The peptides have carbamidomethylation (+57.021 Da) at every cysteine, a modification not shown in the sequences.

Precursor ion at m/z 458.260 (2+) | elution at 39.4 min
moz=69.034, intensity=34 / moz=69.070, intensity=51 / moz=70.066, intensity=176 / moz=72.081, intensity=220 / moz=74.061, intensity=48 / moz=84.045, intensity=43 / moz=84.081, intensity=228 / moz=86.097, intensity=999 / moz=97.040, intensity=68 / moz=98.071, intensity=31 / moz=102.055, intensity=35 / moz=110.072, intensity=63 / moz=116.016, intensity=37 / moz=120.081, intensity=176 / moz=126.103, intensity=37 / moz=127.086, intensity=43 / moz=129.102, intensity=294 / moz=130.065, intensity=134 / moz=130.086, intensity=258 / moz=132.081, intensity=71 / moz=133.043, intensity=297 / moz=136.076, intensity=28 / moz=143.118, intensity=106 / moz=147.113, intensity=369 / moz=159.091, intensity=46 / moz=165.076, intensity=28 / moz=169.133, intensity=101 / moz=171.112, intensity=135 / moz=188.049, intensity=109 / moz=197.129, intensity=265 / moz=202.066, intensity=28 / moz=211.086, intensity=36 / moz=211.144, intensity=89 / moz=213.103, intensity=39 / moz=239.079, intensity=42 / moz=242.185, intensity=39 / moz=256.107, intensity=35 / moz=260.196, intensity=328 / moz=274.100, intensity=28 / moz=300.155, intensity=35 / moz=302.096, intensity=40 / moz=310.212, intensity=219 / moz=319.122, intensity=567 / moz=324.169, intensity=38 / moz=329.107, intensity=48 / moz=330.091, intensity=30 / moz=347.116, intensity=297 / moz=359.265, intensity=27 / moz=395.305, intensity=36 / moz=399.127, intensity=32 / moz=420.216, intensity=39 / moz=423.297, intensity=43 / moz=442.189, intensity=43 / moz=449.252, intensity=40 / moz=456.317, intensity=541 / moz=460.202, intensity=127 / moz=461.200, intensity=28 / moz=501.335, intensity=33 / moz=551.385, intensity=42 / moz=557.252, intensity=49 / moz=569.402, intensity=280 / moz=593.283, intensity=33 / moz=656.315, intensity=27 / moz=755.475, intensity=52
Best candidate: CWLPVIK
Estimated confidence: very high
Modifications: only the fixed ones
Elemental formula: C44H70N10O9S
Monoisotopic mass: 914.5048 Da
Share of listed intensity explained: 76%
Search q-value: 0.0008
Source protein: 2,3-bisphosphoglycerate-dependent phosphoglycerate mutase (gpmA, E6MHG1)
Residues: 76-82
Organism: Pseudoramibacter alactolyticus
Measured neutral mass: 914.505 Da
Order not shown by the fragments: none
Marked peaks:
moz=69.034, intensity=34, assignment=? / moz=69.070, intensity=51, assignment=? / moz=70.066, intensity=176, assignment=Imm-P / moz=72.081, intensity=220, assignment=Imm-V / moz=74.061, intensity=48, assignment=? / moz=84.045, intensity=43, assignment=? / moz=84.081, intensity=228, assignment=Imm-K-NH3 / moz=86.097, intensity=999, assignment=Imm-L/I / moz=97.040, intensity=68, assignment=? / moz=98.071, intensity=31, assignment=? / moz=102.055, intensity=35, assignment=? / moz=110.072, intensity=63, assignment=? / moz=116.016, intensity=37, assignment=? / moz=120.081, intensity=176, assignment=? / moz=126.103, intensity=37, assignment=? / moz=127.086, intensity=43, assignment=? / moz=129.102, intensity=294, assignment=y1-H2O+ / moz=130.065, intensity=134, assignment=? / moz=130.086, intensity=258, assignment=y1-NH3+ / moz=132.081, intensity=71, assignment=? / moz=133.043, intensity=297, assignment=a1+ / moz=136.076, intensity=28, assignment=? / moz=143.118, intensity=106, assignment=? / moz=147.113, intensity=369, assignment=y1+ / moz=159.091, intensity=46, assignment=Imm-W / moz=165.076, intensity=28, assignment=? / moz=169.133, intensity=101, assignment=internal PV-CO / moz=171.112, intensity=135, assignment=? / moz=188.049, intensity=109, assignment=? / moz=197.129, intensity=265, assignment=internal PV / moz=202.066, intensity=28, assignment=? / moz=211.086, intensity=36, assignment=? / moz=211.144, intensity=89, assignment=internal LP / moz=213.103, intensity=39, assignment=? / moz=239.079, intensity=42, assignment=? / moz=242.185, intensity=39, assignment=y2-H2O+ / moz=256.107, intensity=35, assignment=? / moz=260.196, intensity=328, assignment=y2+ / moz=274.100, intensity=28, assignment=? / moz=300.155, intensity=35, assignment=? / moz=302.096, intensity=40, assignment=? / moz=310.212, intensity=219, assignment=internal LPV / moz=319.122, intensity=567, assignment=a2+ / moz=324.169, intensity=38, assignment=? / moz=329.107, intensity=48, assignment=b2-H2O+ / moz=330.091, intensity=30, assignment=? / moz=347.116, intensity=297, assignment=b2+ / moz=359.265, intensity=27, assignment=y3+ / moz=395.305, intensity=36, assignment=? / moz=399.127, intensity=32, assignment=? / moz=420.216, intensity=39, assignment=? / moz=423.297, intensity=43, assignment=internal LPVI / moz=442.189, intensity=43, assignment=b3-H2O+ / moz=449.252, intensity=40, assignment=precursor-H2O++ / moz=456.317, intensity=541, assignment=y4+ / moz=460.202, intensity=127, assignment=b3+ / moz=461.200, intensity=28, assignment=? / moz=501.335, intensity=33, assignment=? / moz=551.385, intensity=42, assignment=? / moz=557.252, intensity=49, assignment=b4+ / moz=569.402, intensity=280, assignment=y5+ / moz=593.283, intensity=33, assignment=? / moz=656.315, intensity=27, assignment=b5+ / moz=755.475, intensity=52, assignment=y6+

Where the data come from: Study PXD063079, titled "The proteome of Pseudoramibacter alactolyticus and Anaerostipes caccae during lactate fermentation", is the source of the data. The study's record names Anaerostipes caccae and Pseudoramibacter alactolyticus. Enzymatic digestion was performed using trypsin. Mass spectrometer: Q Exactive. Fragmentation method: HCD.